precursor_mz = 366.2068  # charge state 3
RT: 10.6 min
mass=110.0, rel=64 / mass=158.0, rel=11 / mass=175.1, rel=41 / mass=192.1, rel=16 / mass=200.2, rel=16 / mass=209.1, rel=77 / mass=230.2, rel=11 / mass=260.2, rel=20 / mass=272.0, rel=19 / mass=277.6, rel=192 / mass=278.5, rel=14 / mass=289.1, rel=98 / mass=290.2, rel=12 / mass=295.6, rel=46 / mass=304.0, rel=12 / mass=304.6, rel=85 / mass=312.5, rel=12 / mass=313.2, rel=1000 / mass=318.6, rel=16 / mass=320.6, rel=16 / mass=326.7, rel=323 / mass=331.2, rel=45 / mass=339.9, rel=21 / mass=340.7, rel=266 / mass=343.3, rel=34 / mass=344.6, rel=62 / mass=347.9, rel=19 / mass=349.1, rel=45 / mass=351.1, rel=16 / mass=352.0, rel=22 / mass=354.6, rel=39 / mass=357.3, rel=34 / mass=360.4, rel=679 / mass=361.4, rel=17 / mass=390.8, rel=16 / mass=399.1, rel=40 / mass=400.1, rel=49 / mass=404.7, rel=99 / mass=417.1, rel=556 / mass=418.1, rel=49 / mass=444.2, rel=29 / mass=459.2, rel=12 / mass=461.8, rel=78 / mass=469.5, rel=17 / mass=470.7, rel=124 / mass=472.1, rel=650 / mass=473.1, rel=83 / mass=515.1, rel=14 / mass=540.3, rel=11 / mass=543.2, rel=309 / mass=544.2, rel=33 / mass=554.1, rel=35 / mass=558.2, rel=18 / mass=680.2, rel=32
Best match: (tmt)-LEAHQNR
Confidence: 99%
Also possible: -
Mods: a TMT 6/10/11-plex tag on the N-terminus
Monoisotopic mass: 1095.5988 Da
Precursor error: -0.2 ppm
Organism: Mus musculus
Neutral mass: 1095.599 Da
What each peak is:
- 110.0: imm(H)
- 175.1: y(1)
- 277.6: y(4)++
- 289.1: y(2)
- 313.2: y(5)++
- 340.7: b(4)++
- 343.3: b(1)
- 360.4: parent-H2O+++
- 399.1: y(3)-H2O
- 400.1: y(3)-NH3
- 404.7: b(5)++
- 417.1: y(3)
- 418.1: y(3) 13C
- 444.2: a(2)
- 461.8: b(6)++
- 472.1: b(2)
- 473.1: b(2) 13C
- 543.2: b(3)
- 544.2: b(3) 13C
- 554.1: y(4)
- 680.2: b(4)

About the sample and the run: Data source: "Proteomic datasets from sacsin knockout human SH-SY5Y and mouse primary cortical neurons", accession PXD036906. Sample from Mus musculus. Protein cleavage by trypsin. The experiment used CID for fragmentation. Fragment masses are of low resolution, good to about 0.5 m/z.